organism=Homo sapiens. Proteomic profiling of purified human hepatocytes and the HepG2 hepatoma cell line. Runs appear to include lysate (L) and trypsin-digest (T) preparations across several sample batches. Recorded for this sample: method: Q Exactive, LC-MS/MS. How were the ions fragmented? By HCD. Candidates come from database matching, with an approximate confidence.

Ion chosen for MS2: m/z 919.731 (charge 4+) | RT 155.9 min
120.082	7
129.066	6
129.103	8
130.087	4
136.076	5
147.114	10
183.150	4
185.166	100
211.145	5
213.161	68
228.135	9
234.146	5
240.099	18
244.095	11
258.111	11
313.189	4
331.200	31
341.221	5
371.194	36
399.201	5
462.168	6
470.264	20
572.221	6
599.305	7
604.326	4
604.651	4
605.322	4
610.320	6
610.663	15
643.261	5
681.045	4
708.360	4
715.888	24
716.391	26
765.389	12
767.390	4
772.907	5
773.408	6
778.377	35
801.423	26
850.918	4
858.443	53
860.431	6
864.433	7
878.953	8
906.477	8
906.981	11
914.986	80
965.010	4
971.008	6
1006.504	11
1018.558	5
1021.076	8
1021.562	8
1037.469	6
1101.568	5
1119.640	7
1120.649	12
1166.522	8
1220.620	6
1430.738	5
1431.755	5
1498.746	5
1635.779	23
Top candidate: [Carbamyl]-THGKFHGTVKAENGKLVINGNPITIFQERDPSK (90%)
Modified residues: carbamylation on the N-terminus
Formula: C162H259N49O49
Theoretical neutral mass: 3674.9281 Da
Intensity explained: 42%
Cleavages seen: 13 of 32
Protein: Glyceraldehyde-3-phosphate dehydrogenase (GAPDH, P04406)
Organism: Homo sapiens
Interpreted peaks: F immonium = 120.08; y_1-H2O = 129.10; y_1-NH3 = 130.09; y_1 = 147.11; y_2 = 234.15; y_3-H2O = 313.19; y_3 = 331.20; internal-INGN = 399.20; b_11 2+ = 604.33; y_16 3+ = 610.32; y_18 3+ = 681.05; y_12 2+ = 715.89; y_12 2+ iso1 = 716.39; y_13 2+ = 772.91; y_13 2+ iso1 = 773.41; y_14 2+ = 801.42; y_15 2+ = 858.44; y_16-NH3 2+ = 906.48; y_16-NH3 2+ iso1 = 906.98; y_16 2+ = 914.99; y_8 = 1006.50; y_18 2+ = 1021.08; y_28 3+ = 1021.56; y_9-H2O = 1101.57; y_10 = 1220.62